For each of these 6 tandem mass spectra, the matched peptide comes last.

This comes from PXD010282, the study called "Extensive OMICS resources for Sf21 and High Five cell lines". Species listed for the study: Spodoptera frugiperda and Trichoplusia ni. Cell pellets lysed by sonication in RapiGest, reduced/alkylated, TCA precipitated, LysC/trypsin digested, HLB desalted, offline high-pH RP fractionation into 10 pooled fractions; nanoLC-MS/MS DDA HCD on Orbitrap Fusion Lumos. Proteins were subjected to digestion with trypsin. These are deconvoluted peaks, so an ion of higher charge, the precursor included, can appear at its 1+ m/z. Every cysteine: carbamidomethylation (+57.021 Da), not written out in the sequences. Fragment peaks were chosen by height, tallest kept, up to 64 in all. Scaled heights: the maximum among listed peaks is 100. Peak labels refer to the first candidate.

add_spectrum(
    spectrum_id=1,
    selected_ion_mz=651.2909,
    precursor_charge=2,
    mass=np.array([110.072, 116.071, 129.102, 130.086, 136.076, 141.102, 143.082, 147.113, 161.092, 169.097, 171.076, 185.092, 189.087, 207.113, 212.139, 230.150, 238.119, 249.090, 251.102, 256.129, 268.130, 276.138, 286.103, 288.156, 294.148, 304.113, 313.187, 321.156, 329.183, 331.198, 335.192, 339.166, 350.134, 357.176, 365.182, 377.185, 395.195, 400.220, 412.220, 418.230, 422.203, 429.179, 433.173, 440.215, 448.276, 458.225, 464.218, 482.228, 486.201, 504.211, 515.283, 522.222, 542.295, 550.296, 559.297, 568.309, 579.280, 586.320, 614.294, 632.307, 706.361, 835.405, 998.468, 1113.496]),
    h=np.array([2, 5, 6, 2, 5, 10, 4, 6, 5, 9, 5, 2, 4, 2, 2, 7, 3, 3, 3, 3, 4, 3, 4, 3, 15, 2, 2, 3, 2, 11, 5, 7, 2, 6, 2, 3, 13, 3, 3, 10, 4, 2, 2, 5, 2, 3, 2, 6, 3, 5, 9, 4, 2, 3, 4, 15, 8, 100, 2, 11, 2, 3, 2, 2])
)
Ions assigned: 129.102 = y1-18; 130.086 = y1-17; 136.076 = imm(Y); 147.113 = y1; 161.092 = a2; 171.076 = b2-18; 189.087 = b2; 230.150 = y2-18; 286.103 = b3-18; 304.113 = b3; 335.192 = y3; 448.276 = y4; 706.361 = y6; 835.405 = y7; 998.468 = y8; 1113.496 = y9
Best candidate: STDYEEEISTK - 90%
Calculated mass: 1300.5671 Da | Error: +0.1 ppm | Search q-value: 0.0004 | Protein match: Serine/threonine-protein kinase RIO1 (LOC118272686, A0A2H1WG08)

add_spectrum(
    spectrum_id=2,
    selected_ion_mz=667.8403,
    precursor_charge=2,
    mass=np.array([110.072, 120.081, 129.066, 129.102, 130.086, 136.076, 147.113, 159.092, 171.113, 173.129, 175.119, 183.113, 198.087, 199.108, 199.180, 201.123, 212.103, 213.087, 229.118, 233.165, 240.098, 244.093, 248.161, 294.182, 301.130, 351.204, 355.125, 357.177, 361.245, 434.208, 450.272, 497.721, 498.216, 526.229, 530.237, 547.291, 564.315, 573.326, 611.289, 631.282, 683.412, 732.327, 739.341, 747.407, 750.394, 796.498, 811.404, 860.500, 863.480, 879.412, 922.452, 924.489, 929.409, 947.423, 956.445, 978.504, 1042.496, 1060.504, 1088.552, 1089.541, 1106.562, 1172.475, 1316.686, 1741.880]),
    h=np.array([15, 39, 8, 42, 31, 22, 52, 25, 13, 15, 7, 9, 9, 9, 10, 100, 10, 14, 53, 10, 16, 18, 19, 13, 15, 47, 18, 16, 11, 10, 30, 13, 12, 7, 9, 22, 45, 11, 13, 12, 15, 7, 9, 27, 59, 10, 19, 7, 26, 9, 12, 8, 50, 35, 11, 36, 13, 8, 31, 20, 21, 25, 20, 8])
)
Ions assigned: 120.081 = imm(F); 129.102 = y1-18; 130.086 = y1-17; 147.113 = y1; 159.092 = imm(W); 201.123 = a2; 229.118 = b2; 244.093 = int QD; 294.182 = y2; 301.130 = int WN; 351.204 = y3; 357.177 = b3; 450.272 = y4; 547.291 = y5-17; 564.315 = y5; 750.394 = y6; 863.480 = y7; 978.504 = y8; 1088.552 = y9-18; 1089.541 = y9-17; 1106.562 = y9
Best candidate: VEQDLWNVGFK - 99%
Calculated mass: 1333.6667 Da | Error: -0.5 ppm | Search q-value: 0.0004

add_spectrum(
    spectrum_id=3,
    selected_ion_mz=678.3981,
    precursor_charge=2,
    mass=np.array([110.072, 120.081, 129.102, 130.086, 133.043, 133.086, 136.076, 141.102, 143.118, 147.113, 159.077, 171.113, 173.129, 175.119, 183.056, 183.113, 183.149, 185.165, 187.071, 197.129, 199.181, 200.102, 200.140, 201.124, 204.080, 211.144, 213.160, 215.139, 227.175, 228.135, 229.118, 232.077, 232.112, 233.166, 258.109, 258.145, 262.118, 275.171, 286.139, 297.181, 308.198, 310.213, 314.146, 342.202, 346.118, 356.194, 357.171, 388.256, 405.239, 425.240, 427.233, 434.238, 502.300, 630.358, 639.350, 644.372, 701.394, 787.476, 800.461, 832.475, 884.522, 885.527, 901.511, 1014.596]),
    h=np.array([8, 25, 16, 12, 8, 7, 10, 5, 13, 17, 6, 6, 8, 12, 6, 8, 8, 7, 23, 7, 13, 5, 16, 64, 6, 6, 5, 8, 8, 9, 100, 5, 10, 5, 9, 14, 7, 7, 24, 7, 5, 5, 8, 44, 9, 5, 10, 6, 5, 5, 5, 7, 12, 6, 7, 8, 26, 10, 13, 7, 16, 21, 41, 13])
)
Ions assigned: 129.102 = y1-18; 130.086 = y1-17; 143.118 = int VA-28; 147.113 = y1; 171.113 = int VA; 197.129 = int IT-18; 199.181 = int LL-28; 200.102 = int AQ; 200.140 = int NL-28; 201.124 = a2; 215.139 = int IT; 227.175 = int LL; 228.135 = int NL; 229.118 = b2; 258.145 = y2-17; 275.171 = y2; 314.146 = int AQN; 342.202 = b3; 356.194 = int QNL; 388.256 = y3; 427.233 = int AQNL; 502.300 = y4; 630.358 = y5; 701.394 = y6; 800.461 = y7; 901.511 = y8; 1014.596 = y9
Best candidate: DLLITVAQNLQK - 99%
Calculated mass: 1354.7820 Da | Error: -0.3 ppm | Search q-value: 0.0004

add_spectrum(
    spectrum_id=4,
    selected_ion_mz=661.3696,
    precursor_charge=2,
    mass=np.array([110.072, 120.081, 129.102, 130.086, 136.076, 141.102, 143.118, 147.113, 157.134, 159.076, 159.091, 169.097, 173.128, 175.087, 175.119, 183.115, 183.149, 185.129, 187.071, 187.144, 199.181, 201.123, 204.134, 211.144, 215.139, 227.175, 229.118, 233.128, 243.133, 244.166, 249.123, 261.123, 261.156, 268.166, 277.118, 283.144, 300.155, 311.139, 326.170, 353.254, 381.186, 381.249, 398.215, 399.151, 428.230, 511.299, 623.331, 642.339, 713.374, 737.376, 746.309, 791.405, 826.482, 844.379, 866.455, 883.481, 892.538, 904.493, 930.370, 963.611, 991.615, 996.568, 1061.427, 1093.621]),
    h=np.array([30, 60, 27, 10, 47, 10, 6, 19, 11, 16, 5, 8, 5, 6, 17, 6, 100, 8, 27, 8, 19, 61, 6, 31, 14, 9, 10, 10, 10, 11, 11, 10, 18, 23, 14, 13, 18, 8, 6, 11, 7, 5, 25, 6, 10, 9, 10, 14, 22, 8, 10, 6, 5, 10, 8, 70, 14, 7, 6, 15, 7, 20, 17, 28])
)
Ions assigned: 110.072 = imm(H); 129.102 = y1-18; 130.086 = y1-17; 147.113 = y1; 201.123 = a2; 229.118 = b2; 261.156 = y2; 268.166 = int PIG; 326.170 = b3; 381.186 = y3-17; 381.249 = int IPIG; 398.215 = y3; 511.299 = y4; 642.339 = y5; 713.374 = y6; 866.455 = y8-17; 883.481 = y8; 996.568 = y9; 1093.621 = y10
Best candidate: DIPIGLAMLHNK - 99%
Calculated mass: 1320.7224 Da | Error: +1.7 ppm | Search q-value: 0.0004

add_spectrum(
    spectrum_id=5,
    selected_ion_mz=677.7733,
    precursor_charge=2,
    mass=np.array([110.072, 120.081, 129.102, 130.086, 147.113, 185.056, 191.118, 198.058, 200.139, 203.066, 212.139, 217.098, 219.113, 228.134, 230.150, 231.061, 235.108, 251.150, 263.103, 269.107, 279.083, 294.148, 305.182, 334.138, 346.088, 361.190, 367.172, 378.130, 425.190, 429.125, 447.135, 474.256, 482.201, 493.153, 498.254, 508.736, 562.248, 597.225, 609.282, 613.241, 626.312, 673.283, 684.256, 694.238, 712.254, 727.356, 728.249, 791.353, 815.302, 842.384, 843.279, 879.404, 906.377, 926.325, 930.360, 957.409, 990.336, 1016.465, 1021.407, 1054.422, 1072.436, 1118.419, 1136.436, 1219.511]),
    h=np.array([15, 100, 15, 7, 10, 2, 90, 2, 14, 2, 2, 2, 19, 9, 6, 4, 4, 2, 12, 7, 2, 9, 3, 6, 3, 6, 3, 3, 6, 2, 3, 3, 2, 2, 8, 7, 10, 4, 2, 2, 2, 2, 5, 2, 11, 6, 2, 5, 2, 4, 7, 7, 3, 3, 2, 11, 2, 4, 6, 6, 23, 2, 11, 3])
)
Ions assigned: 110.072 = imm(H); 120.081 = imm(F); 129.102 = y1-18; 130.086 = y1-17; 147.113 = y1; 191.118 = a2; 203.066 = int DD-28; 219.113 = b2; 230.150 = y2-64; 231.061 = int DD; 235.108 = int FD-28; 263.103 = int FD; 269.107 = int HM; 279.083 = int MM[+15.9949]; 294.148 = y2; 334.138 = b3; 346.088 = int DDD; 361.190 = y3-64; 367.172 = int TQH; 378.130 = int FDD; 425.190 = y3; 447.135 = int DDDT; 482.201 = int DTQH; 493.153 = int FDDD; 562.248 = y4; 626.312 = y5-64; 673.283 = y5-17; 727.356 = y6-64; 791.353 = y6; 842.384 = y7-64; 906.377 = y7; 930.360 = b8; 957.409 = y8-64; 1021.407 = y8; 1072.436 = y9-64; 1118.419 = y9-18; 1136.436 = y9; 1219.511 = y10-64
Best candidate: AFDDDTQHMM[+15.9949]K - 95%
Calculated mass: 1353.5329 Da | Error: -0.7 ppm | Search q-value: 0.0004

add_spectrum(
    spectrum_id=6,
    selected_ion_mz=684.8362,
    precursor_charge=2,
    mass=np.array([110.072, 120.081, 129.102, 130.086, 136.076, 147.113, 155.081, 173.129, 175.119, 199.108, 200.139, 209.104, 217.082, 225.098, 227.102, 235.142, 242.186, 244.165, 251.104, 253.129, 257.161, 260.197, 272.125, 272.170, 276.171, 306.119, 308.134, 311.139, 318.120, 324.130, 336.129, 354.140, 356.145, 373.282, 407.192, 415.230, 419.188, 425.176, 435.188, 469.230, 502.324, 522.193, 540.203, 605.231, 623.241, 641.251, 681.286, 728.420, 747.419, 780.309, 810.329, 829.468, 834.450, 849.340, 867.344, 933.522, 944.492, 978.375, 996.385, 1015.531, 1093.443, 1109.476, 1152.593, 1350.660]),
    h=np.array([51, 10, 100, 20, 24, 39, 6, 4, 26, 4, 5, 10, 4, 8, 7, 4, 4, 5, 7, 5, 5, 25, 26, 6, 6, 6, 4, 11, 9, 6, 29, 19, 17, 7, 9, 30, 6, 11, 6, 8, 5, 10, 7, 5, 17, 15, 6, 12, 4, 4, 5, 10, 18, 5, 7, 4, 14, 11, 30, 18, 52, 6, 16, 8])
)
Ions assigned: 110.072 = imm(H); 129.102 = y1-18; 130.086 = y1-17; 147.113 = y1; 199.108 = int TP; 209.104 = int HA; 217.082 = b2; 225.098 = int SH; 227.102 = int PE; 242.186 = y2-18; 260.197 = y2; 324.130 = int HAD; 336.129 = b3-18; 354.140 = b3; 356.145 = int PEE; 373.282 = y3; 425.176 = b4; 469.230 = int PEEI; 502.324 = y4; 522.193 = b5-18; 540.203 = b5; 623.241 = b6-18; 641.251 = b6; 728.420 = y6; 829.468 = y7; 849.340 = b8-18; 867.344 = b8; 944.492 = y8; 978.375 = b9-18; 996.385 = b9; 1015.531 = y9; 1109.476 = b10; 1152.593 = y10
Best candidate: ESHADTPEEILK - 99%
Calculated mass: 1367.6569 Da | Error: +0.7 ppm | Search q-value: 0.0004